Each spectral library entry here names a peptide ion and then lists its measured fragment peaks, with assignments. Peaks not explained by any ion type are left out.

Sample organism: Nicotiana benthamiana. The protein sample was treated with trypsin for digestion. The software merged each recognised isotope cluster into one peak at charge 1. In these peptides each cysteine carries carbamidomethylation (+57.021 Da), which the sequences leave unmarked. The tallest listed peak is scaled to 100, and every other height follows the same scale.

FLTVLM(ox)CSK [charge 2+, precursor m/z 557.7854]
120.081	100	imm. F
129.102	39	y1-H2O
130.086	10	y1-NH3
147.113	23	y1
233.165	90	a2
261.160	33	b2
394.175	14	y3
541.211	18	y4
590.297	17	y5-CH4SO
654.294	49	y5
689.365	11	y6-CH4SO
753.364	22	y6
790.414	49	y7-CH4SO
854.410	99	y7
Match probability: 99%

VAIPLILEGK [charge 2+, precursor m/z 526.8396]
129.102	3	y1-H2O
130.086	2	y1-NH3
143.118	9	a2
147.113	3	y1
171.113	27	b2
183.149	6	internal-IP-CO
204.134	4	y2
211.144	9	internal-IP
284.197	4	b3
315.166	1	y3-H2O
324.228	8	internal-IPL
333.177	4	y3
437.312	4	internal-IPLI
446.260	9	y4
559.345	9	y5
566.354	6	internal-PLILE
672.429	7	y6
751.470	1	y7-H2O
769.481	100	y7
882.565	10	y8
953.602	4	y9
Match probability: 99%